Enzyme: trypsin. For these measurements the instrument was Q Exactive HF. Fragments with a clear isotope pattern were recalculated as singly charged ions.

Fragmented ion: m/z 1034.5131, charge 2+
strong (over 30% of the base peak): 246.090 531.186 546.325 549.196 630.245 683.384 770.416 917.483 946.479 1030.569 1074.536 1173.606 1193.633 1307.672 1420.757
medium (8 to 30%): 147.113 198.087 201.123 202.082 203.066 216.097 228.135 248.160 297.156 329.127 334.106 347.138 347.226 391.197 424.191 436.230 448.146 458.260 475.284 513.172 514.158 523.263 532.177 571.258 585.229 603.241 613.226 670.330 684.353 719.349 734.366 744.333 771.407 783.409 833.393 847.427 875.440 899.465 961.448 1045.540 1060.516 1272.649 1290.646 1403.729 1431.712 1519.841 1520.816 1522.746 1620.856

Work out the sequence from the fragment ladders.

Precursor at m/z 1034.5131 and 2+, hence neutral mass 2067.012 Da.

We read the y series from the C-terminus, starting from water plus a proton (19.018):
y1 147.113: +128.095 = K
y2 248.160: +101.047 = T
y3 347.226: +99.066 = V
y4 475.284: +128.058 = Q
y5 546.325: +71.041 = A
y6 683.384: +137.059 = H
y7 770.416: +87.032 = S
y8 917.483: +147.067 = F
y9 1030.569: +113.086 = L/I
y10 1193.633: +163.064 = Y
y11 1307.672: +114.039 = N
y12 1420.757: +113.085 = L/I
y13 1519.841: +99.084 = V
Difference between MH+ and the last y ion: 548.18 = a gap of unknown composition

b series, N-terminal residue first, counted from a proton (1.007):
b2 203.066: +202.059 = possibly A + M, or C + V, or D + S
b3 334.106: +131.040 = M
b4 448.146: +114.040 = N
b5 549.196: +101.050 = T

Putting the steps together: {202.059}MNTVLNYLFSHAQVTK. This is not a full sequence. Mass does not tell L from I, so L stands for either.

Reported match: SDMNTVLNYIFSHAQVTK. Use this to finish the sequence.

202.059 Da is SD, whose residues add up to 202.059.
Its calculated mass is 2067.010 Da, and the precursor gives 2067.012.

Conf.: confident, 99%
Matched peaks:
1420.757,y12
917.483,y8
1307.672,y11
531.186,b5-H2O
1030.569,y9
1193.633,y10
549.196,b5
546.325,y5
770.416,y7
683.384,y6
246.090,int(MN)
216.097,int(NT)
961.448,b17²⁺
248.160,y2
1290.646,y11-NH3
391.197,int(LNY)
329.127,int(MNT-H2O)
1519.841,y13
347.138,int(MNT)
475.284,y4
424.191,int(SHAQ)
198.087,int(NT-H2O)
532.177,b5-NH3
203.066,b2
1403.729,y12-NH3
458.260,y4-NH3
147.113,y1
448.146,b4
334.106,b3
436.230,int(HAQV)
347.226,y3
1620.856,y14
899.465,y8-H2O
201.123,int(TV)
228.135,int(LN)